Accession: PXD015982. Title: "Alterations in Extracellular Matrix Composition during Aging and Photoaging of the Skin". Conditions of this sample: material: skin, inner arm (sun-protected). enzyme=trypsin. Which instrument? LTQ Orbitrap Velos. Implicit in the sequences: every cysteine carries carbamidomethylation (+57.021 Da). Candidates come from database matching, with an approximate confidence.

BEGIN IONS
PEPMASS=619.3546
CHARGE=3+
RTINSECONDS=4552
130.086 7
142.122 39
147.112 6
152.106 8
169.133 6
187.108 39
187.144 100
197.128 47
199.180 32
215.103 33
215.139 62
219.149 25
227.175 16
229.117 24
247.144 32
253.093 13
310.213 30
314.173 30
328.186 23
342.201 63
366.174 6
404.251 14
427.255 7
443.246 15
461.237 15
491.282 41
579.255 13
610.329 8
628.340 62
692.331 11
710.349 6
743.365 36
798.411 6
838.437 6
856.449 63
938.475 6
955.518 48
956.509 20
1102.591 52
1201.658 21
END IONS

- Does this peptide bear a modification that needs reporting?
  No, none.

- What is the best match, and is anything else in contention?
  ITLLDVVFVLDHSGSIK - 0.99

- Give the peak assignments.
  y1-NH3 = 130.086; y1 = 147.112; int(DV-CO) = 187.108; a2 = 187.144; b2-H2O = 197.128; int(LL-CO) = 199.180; int(DV) = 215.103; b2 = 215.139; int(VF-CO) = 219.149; int(LL) = 227.175; int(LD) = 229.117; int(VF) = 247.144; int(DH) = 253.093; b3-H2O = 310.213; int(DVV) = 314.173; int(LDV) = 328.186; int(LLD) = 342.201; int(LDH) = 366.174; y4 = 404.251; int(LDVV) = 427.255; int(TLLD) = 443.246; int(DVVF) = 461.237; y5 = 491.282; y6-H2O = 610.329; y6 = 628.340; y7 = 743.365; y8-H2O = 838.437; y8 = 856.449; y9 = 955.518; y10 = 1102.591; y11 = 1201.658

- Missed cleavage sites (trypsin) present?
  No missed cleavages.

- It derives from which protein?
  Collagen alpha-5(VI) chain (COL6A5, A8TX70), residues 810 to 826.

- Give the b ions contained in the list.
  b2.